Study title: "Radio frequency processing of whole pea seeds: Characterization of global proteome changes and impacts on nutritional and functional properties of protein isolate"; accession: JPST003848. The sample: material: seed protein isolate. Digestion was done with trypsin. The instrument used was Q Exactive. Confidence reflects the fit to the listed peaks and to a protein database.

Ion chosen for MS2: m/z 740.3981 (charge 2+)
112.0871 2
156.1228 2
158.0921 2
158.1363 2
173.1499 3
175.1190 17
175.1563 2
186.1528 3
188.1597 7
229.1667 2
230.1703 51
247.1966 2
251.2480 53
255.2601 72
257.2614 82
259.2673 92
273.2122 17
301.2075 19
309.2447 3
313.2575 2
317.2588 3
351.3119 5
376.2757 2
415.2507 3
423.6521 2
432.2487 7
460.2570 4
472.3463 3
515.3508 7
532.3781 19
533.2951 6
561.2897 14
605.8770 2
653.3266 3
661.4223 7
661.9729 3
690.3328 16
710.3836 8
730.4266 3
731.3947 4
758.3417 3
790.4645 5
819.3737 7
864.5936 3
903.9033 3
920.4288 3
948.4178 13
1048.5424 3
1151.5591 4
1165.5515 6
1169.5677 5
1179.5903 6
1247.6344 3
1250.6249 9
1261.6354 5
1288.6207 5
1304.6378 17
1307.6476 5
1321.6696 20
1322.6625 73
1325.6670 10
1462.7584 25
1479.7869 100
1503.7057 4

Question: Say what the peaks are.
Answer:
1479.7869: prec+
230.1703: cleaved tag
301.2075: b1+
532.3781: y2+
175.1190: y1+
273.2122: a1+
690.3328: b4+
561.2897: b3+
948.4178: b6+
819.3737: b5+
432.2487: b2+
661.4223: y3+
515.3508: y2-NH3+
533.2951: a3+
1179.5903: y7+
790.4645: y4+
460.2570: y5++
731.3947: prec-H2O++
1048.5424: y6+
920.4288: a6+
112.0871: imm. R-NH3
158.0921: y1-NH3+

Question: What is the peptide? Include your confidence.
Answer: [TMT6plex]-AMEEEEK[TMT6plex]R
ID confidence: high

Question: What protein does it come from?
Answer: Seed biotin-containing protein SBP65 (SBP65, Q41060, Pisum sativum), residues 155 to 162; the same sequence is also encoded elsewhere (other genes: 1).

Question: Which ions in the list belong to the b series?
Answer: b1, b2, b3, b4, b5 and b6.